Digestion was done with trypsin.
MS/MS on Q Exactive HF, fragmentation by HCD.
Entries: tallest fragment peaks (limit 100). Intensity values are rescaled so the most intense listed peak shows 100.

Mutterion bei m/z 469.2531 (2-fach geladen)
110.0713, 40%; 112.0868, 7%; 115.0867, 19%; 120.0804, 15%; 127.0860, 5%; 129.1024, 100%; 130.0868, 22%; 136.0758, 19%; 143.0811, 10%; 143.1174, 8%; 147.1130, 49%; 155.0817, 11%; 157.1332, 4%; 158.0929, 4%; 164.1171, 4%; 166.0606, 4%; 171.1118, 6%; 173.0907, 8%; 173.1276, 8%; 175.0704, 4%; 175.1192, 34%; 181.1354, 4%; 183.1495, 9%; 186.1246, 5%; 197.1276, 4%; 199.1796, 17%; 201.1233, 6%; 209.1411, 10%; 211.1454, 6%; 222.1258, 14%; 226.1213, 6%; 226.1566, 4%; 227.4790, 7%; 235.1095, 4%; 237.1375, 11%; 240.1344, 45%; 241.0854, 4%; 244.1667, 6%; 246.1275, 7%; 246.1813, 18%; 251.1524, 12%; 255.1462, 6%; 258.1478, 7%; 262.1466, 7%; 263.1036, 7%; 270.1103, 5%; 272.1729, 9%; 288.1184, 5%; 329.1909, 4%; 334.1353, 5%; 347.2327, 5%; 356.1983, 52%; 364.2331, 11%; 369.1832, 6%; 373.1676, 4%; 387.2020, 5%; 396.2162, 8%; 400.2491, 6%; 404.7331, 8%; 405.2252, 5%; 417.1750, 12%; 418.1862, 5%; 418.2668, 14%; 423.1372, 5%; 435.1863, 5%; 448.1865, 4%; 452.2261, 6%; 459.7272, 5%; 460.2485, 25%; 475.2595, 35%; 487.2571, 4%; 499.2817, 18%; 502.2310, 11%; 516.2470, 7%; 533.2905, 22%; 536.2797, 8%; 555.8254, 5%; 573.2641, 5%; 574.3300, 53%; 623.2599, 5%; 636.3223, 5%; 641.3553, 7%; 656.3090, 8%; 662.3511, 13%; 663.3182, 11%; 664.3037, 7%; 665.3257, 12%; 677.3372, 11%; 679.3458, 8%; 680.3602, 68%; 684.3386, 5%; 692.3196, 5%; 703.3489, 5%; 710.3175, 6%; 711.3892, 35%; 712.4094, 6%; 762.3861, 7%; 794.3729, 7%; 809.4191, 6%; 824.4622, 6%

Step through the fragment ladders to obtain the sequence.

Charge 2+ and m/z 469.2531 put the neutral mass of the precursor at 936.492 Da.

y ladder as read from the C-terminus, with water plus a proton (19.018) as the base:
y1 147.1130: +128.0952 = K
y2 246.1813: +99.0683 = V
y3 347.2327: +101.0514 = T
y4 418.2668: +71.0341 = A
y5 533.2905: +115.0237 = D
y6 680.3602: +147.0697 = F
Delta (MH+ - last y): 257.14 = perhaps E + K, or R + T (order unknown)

b series, read from the N-terminus, beginning at a proton (1.007):
b2 258.1478: +257.1405 = perhaps E + K, or R + T (order unknown)
b? 692.3196: +434.1718 = a gap that this step does not resolve
Going from the last b ion to the whole peptide (MH+ minus water): 227.17 = perhaps K + V (order unknown)

Combined: <gap 257.1405>FDATVK. These steps give only the mass of each gap.

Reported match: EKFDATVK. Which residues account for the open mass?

EK weighs 257.138, for the gap of 257.1405.
Its calculated mass is 936.492 Da, and the precursor gives 936.492.

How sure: 0.99
Interpreted peaks: 129.1024 = y_1-H2O, 680.3602 = y_6, 147.1130 = y_1, 240.1344 = b_2-H2O, 460.2485 = prec-H2O++, 130.0868 = y_1-NH3, 533.2905 = y_5, 246.1813 = y_2, 120.0804 = Imm-F, 418.2668 = y_4, 662.3511 = y_6-H2O, 502.2310 = b_4-H2O, 404.7331 = y_7++, 396.2162 = y_7-NH3++, 258.1478 = b_2, 201.1233 = y_4-NH3++, 400.2491 = y_4-H2O, 387.2020 = b_3-H2O, 347.2327 = y_3, 573.2641 = b_5-H2O, 435.1863 = int(FDAT), 288.1184 = int(DAT), 692.3196 = b_6, 270.1103 = int(DAT-H2O)